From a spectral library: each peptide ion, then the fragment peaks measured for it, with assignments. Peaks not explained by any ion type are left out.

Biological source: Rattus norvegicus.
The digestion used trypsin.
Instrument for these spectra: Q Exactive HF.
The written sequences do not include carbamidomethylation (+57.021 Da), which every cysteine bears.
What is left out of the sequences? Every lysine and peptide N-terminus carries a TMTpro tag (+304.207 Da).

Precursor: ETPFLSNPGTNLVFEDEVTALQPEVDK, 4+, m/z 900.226
120.081: 50 "F immonium", 155.081: 21 "internal PG", 173.092: 20 "internal TA", 199.107: 41 "internal TP", 227.102: 72 "internal PE", 228.134: 18 "internal NL"
238.118: 22 "internal PGT-H2O", 242.150: 25 "internal LQ", 245.076: 37 "internal ED", 256.129: 22 "internal PGT", 277.118: 24 "internal FE", 305.214: 20 "whole tag"
326.171: 20 "internal PEV", 370.172: 50 "internal NPGT", 392.145: 46 "internal FED", 434.257: 49 "b1", 451.320: 157 "y1", 483.256: 86 "internal PGTNL"
517.293: 21 "b2-H2O", 521.188: 36 "internal FEDE", 535.304: 167 "b2", 566.347: 175 "y2", 582.325: 54 "internal PGTNLV", 614.346: 25 "b3-H2O"
632.357: 35 "b3", 665.415: 141 "y3", 751.430: 37 "a4", 779.424: 334 "b4", 794.458: 59 "y4", 873.498: 28 "y5-H2O"
891.509: 999 "y5", 961.531: 86 "b6-H2O", 979.542: 94 "b6", 1001.559: 53 "y6-H2O", 1002.544: 67 "y6-NH3", 1019.569: 47 "y6"
1065.591: 24 "a7", 1075.571: 73 "b7-H2O", 1093.585: 273 "b7", 1132.653: 29 "y7", 1230.633: 35 "b9-NH3", 1445.725: 52 "b11-NH3"
1575.833: 186 "b12", 1657.877: 90 "b13-NH3", 1674.900: 20 "b13"
P(correct): 0.99

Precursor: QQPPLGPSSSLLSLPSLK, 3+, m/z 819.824
157.097: 30 "internal PS-CO", 167.081: 16 "internal PS-H2O", 173.128: 17 "internal SL-CO", 185.092: 39 "internal PS", 201.123: 19 "internal SL", 242.113: 29 "internal GPS"
305.214: 22 "whole tag", 365.218: 30 "internal PPLG", 433.272: 94 "b1", 451.319: 150 "y1", 533.336: 32 "a2", 549.303: 30 "internal PPLGPS"
561.331: 531 "b2", 564.403: 87 "y2", 651.436: 102 "y3", 658.383: 56 "b3", 730.478: 34 "y4-H2O", 748.488: 999 "y4"
755.436: 23 "b4", 840.525: 62 "a5", 851.490: 18 "b5-NH3", 861.572: 56 "y5", 868.520: 494 "b5", 908.517: 19 "b6-NH3"
925.541: 453 "b6", 948.604: 81 "y6", 1022.594: 18 "b7", 1061.688: 30 "y7", 1081.631: 26 "a8", 1091.617: 22 "b8-H2O"
1109.626: 75 "b8", 1178.649: 30 "b9-H2O", 1196.660: 22 "b9", 1265.680: 96 "b10-H2O", 1283.689: 45 "b10", 1378.764: 22 "b11-H2O"
1396.775: 19 "b11", 1578.878: 27 "b13-H2O"
P(correct): 0.99